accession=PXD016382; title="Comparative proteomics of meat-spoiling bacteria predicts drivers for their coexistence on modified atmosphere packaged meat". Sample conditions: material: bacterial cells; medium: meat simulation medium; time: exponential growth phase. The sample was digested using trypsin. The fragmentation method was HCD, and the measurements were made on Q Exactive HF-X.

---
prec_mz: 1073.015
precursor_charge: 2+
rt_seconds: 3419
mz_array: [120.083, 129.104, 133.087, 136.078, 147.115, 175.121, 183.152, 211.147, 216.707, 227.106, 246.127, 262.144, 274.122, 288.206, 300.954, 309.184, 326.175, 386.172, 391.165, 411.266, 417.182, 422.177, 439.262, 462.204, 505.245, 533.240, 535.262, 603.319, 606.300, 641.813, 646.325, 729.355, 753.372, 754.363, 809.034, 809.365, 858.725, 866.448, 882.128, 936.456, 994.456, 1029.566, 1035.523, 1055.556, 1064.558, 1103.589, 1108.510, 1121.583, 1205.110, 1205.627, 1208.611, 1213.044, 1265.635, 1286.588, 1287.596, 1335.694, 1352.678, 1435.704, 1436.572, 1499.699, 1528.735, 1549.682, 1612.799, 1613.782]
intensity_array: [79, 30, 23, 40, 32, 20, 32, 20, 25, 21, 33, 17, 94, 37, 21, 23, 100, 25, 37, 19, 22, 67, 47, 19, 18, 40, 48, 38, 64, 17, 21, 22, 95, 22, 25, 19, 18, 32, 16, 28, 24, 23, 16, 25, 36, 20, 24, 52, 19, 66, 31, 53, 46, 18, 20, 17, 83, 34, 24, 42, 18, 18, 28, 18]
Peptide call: FGADAALM(ox)SGSGPTIFALC(cam)DK 99%
PTMs: oxidation on M8 and carbamidomethylation on C19; Theoretical neutral mass: 2143.9918 Da; Cleavages seen: 16 of 20; Protein: 4-diphosphocytidyl-2-C-methyl-D-erythritol kinase (ispE, A0AAW9JT63); Neutral mass: 2144.015 Da
Marked peaks: 753.372 y6; 1352.678 y13; 120.083 imm(F); 422.177 y3; 606.300 y5; 1121.583 y10; 535.262 y4; 1265.635 y12; 1499.699 y14; 533.240 b6; 391.165 b4; 1064.558 y9; 1435.704 y14-CH4SO; 147.115 y1; 866.448 y7; 1208.611 y11; 129.104 y1-H2O; 1612.799 y15; 646.325 b7; 1103.589 y10-H2O; 462.204 b5; 505.245 a6; 262.144 y2